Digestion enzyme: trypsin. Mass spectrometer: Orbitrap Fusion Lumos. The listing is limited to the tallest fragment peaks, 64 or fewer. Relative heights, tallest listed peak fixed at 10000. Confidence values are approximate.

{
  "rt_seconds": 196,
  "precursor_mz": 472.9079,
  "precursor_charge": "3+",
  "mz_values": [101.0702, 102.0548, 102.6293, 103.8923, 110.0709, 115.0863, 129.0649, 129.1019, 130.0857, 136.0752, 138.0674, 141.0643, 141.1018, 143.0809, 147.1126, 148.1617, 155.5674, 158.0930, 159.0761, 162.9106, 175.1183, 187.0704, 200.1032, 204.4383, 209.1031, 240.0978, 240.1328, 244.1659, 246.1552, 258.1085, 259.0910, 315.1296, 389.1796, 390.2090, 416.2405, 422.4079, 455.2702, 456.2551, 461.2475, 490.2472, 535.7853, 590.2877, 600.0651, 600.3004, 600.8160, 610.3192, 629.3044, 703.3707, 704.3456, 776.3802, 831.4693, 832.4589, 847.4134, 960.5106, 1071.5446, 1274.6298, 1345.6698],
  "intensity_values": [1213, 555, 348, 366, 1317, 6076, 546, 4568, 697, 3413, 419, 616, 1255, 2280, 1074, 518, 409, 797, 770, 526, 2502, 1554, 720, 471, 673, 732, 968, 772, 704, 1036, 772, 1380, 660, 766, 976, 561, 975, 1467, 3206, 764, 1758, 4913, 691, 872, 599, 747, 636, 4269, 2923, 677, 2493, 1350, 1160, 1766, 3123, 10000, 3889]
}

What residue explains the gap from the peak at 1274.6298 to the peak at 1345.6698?
Subtraction gives 71.0400, which matches the residue mass of alanine (A) (71.0371).

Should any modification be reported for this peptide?
No modifications to list.

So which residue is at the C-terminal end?
That is arginine (R).

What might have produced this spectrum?
AAGEQEKLEATNR, almost certain

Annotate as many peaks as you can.
* 175.1183 = y1+
* 390.2090 = y3+
* 461.2475 = y4+
* 590.2877 = y5+
* 703.3707 = y6+
* 831.4693 = y7+
* 416.2405 = y7++
* 960.5106 = y8+
* 1274.6298 = y11+
* 1345.6698 = y12+
* 143.0809 = b2+
* 200.1032 = b3+
* 158.0930 = y1-NH3+
* 1071.5446 = y9-NH3+
* 535.7853 = y9-H2O++
* 600.3004 = y10-H2O++
* 629.3044 = y11-NH3++
* 115.0863 = a2+
* 129.0649 = AG internal
* 159.0761 = GE-CO internal
* 187.0704 = GE internal
* 240.0978 = EQ-H2O internal
* 258.1085 = EQ internal
* 315.1296 = GEQ internal
* 101.0702 = Imm-Q
* 102.0548 = Imm-E

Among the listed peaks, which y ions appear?
y1, y3, y4, y5, y6, y7, y8, y11 and y12.

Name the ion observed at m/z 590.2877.
That peak, m/z 590.2877, is y5+: the last 5 residues (EATNR), charge 1+.

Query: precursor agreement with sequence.
The deviation from the calculated m/z of 472.9074 is +1.0 ppm.

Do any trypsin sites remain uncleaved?
Uncut after K7; total 1.